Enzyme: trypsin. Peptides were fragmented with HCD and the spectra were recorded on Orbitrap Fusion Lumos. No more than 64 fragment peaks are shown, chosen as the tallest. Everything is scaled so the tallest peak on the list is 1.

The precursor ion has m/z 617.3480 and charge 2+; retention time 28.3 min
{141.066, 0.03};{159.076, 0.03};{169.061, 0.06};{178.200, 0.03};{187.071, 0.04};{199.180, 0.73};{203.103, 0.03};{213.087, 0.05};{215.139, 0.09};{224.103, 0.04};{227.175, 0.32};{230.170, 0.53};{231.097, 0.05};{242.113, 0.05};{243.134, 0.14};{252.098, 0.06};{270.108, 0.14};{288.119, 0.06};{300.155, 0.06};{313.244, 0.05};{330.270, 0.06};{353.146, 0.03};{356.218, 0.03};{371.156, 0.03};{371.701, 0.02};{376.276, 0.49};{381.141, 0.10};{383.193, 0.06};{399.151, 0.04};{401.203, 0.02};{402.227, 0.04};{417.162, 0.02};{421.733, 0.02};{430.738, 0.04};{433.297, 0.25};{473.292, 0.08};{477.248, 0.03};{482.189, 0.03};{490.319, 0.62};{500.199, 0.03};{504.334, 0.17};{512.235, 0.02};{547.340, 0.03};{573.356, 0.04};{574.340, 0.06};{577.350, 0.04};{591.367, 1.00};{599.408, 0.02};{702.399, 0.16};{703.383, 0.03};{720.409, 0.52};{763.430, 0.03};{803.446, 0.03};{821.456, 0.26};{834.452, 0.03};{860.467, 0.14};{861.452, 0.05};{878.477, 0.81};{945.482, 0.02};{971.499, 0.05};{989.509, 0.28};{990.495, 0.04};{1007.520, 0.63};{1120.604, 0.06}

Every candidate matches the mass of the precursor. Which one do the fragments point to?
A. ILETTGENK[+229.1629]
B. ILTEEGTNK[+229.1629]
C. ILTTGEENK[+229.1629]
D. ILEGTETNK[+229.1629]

The answer is D. Matched fragment ions of the b and y series: 7 for A, 6 for B, 5 for C and 10 for D.

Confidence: 99%
Ion assignments: 376.276 is y1 +K[+229.1629] | 490.319 is y2 +N | 591.367 is y3 +T | 720.409 is y4 +E | 821.456 is y5 +T | 878.477 is y6 +G | 1007.520 is y7 +E | 1120.604 is y8 +L | 227.175 is b2 +IL | 356.218 is b3 +E | 473.292 is y2-NH3 | 573.356 is y3-H2O | 574.340 is y3-NH3 | 702.399 is y4-H2O | 703.383 is y4-NH3 | 803.446 is y5-H2O | 402.227 is y5-H2O^2 | 860.467 is y6-H2O | 861.452 is y6-NH3 | 430.738 is y6-H2O^2 | 989.509 is y7-H2O | 990.495 is y7-NH3 | 199.180 is a2 | 141.066 is int GT-H2O | 159.076 is int GT | 169.061 is int EG-H2O | 187.071 is int EG | 203.103 is int TE-CO | 213.087 is int TE-H2O | 215.139 is int LE-CO | 231.097 is int TE | 243.134 is int LE | 270.108 is int EGT-H2O | 288.119 is int EGT | 300.155 is int LEG | 401.203 is int LEGT | 417.162 is int EGTE | 230.170 is intact tag